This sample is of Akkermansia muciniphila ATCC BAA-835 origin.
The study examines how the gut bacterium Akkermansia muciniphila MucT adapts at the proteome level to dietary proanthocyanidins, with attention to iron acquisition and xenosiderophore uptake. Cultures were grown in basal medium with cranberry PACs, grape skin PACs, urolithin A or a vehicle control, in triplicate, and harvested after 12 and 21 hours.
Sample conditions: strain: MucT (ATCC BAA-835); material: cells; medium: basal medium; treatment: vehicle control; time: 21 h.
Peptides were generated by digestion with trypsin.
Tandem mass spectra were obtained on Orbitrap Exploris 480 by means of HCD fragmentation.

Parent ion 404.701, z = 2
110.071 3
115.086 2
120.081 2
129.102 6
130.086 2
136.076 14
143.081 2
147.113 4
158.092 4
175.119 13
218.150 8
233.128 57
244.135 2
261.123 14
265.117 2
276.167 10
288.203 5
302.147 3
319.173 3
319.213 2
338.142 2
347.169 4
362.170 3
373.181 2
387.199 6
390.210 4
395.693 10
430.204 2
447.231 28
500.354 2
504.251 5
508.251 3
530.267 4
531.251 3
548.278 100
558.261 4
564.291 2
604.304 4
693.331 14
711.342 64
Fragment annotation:
175.12 → y1
319.17 → y3
390.21 → y4
447.23 → y5
548.28 → y6
711.34 → y7
261.12 → b2
362.17 → b3
158.09 → y1-NH3
302.15 → y3-NH3
373.18 → y4-NH3
430.20 → y5-NH3
530.27 → y6-H2O
531.25 → y6-NH3
693.33 → y7-H2O
347.17 → y7-H2O²⁺
233.13 → a2
395.69 → p-H2O²⁺
265.12 → YT internal
136.08 → imm Y
Assignment: PYTGAGSR, secure
Modifications: none | Calculated monoisotopic mass: 807.3875 Da | Intensity explained: 82% | Backbone bonds with an ion: 6 of 7 | Protein match: D-alanine--D-alanine ligase (ddl, B2UPW3) | Observed mass: 807.387 Da